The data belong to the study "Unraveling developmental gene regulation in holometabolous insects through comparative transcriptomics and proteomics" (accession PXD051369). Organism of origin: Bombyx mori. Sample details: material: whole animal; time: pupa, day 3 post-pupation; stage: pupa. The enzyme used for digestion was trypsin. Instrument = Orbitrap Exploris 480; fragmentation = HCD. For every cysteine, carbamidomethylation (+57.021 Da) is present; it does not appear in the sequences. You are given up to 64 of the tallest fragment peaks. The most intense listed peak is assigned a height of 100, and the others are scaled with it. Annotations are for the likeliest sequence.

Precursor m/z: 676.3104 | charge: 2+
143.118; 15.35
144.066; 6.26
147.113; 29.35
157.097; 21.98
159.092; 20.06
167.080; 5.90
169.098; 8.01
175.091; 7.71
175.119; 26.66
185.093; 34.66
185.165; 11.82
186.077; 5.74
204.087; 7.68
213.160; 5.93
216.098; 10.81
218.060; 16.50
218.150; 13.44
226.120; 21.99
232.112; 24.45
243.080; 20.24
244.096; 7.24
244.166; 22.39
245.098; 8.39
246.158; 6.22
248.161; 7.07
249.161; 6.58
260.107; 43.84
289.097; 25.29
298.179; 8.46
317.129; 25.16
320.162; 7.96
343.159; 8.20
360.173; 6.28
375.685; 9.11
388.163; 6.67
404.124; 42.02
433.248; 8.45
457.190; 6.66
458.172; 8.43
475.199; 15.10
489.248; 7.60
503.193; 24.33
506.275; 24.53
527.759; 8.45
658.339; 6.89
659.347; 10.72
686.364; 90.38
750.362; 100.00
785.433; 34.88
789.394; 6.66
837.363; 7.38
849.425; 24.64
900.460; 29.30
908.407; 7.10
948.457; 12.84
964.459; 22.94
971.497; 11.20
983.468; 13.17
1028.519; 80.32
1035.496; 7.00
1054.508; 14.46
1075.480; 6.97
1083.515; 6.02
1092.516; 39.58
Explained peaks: 175.119 is y1 | 246.158 is y2 | 506.275 is y4 | 750.362 is y6 | 375.685 is y6++ | 849.425 is y7 | 964.459 is y8 | 1035.496 is y9 | 1092.516 is y10 | 260.107 is b2 | 317.129 is b3 | 388.163 is b4 | 503.193 is b5 | 489.248 is y4-NH3 | 686.364 is y6-CH4SO | 785.433 is y7-CH4SO | 900.460 is y8-CH4SO | 971.497 is y9-CH4SO | 1028.519 is y10-CH4SO | 232.112 is a2 | 360.173 is a4 | 475.199 is a5 | 244.096 is int(GAD) | 289.097 is int(CGA) | 343.159 is int(GADV) | 404.124 is int(CGAD)
Possible peptides:
  VCGADVPM(+15.99)PYAR, probability 0.99
PTMs: oxidation on M8; Backbone bonds with an ion: 8 of 11; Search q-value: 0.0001; Taxon: Bombyx mori; Neutral mass: 1350.606 Da